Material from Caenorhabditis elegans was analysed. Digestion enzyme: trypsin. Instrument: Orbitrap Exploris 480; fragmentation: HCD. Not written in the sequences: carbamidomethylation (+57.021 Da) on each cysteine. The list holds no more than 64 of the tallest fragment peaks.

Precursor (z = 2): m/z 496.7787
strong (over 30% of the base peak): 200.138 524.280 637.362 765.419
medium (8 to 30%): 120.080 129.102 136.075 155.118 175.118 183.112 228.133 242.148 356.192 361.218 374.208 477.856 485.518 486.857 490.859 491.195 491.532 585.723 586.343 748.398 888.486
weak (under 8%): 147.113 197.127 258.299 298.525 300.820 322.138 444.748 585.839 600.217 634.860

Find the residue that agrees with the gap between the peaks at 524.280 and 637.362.
The distance between the peaks is 113.082, which fits the residue mass of leucine or isoleucine (L/I), 113.084.

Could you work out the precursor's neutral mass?
(m/z − 1.00728) × 2 = 991.543 Da.

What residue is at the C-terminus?
Arginine (R)

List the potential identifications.
NLQLYSVR - 99%

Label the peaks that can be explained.
imm(Y) (136.075), y1 (175.118), a2 (200.138), b2 (228.133), int. LQ (242.148), b3 (356.192), y3 (361.218), y6-18^2+ (374.208), y4 (524.280), y5 (637.362), y6-17 (748.398), y6 (765.419)

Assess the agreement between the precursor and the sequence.
With a calculated m/z of 496.7798, the error comes to -2.2 ppm.

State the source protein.
Proteasome subunit beta type-2 (pbs-4, P91477), residues 64 to 71.

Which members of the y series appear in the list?
y1, y3, y4, y5 and y6.